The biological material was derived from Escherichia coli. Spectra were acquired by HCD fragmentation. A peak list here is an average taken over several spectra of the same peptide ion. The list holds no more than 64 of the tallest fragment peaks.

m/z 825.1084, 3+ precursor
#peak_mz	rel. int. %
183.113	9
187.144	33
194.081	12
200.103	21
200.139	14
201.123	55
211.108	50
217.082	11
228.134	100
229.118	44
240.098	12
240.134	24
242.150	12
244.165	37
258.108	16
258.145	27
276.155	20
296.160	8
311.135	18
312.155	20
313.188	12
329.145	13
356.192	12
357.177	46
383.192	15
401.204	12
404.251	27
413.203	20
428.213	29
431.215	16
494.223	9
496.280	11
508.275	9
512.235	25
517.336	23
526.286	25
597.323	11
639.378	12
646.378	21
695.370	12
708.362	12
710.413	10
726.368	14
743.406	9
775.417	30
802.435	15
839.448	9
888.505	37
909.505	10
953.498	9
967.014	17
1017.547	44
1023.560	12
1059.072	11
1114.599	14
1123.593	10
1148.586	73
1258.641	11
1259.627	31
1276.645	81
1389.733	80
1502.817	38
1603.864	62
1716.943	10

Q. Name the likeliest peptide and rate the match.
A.
#1 VQQ(+0.98)AIDTITLLQMEIEELKEK, probability 95%

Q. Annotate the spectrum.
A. y2 276.155, y3 404.251, y4 517.336, y5 646.378, y6 775.417, y7 888.505, y8 1017.547, y9 1148.586, y10 1276.645, y11 1389.733, y11++ 695.370, y12 1502.817, y13 1603.864, y13++ 802.435, y14 1716.943, y15++ 909.505, y16++ 967.014, y17++ 1023.560, y18++ 1059.072, y19++ 1123.593, b2 228.134, b3 357.177, b4 428.213, y2-H2O 258.145, y10-H2O 1258.641, y10-NH3 1259.627, y19-H2O++ 1114.599, b2-NH3 211.108, b9-H2O 953.498, a2 200.139, int(ID-CO) 201.123, int(DT) 217.082, int(ID) 229.118, int(LQ) 242.150, int(QQ(+0.98)) 258.108, int(QQ(+0.98)A) 329.145, int(AIDT) 401.204, int(DTIT) 431.215

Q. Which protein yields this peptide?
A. Cell division protein ZapB (zapB, P0AF36), residues 15 to 35.

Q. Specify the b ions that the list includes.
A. b2, b3 and b4.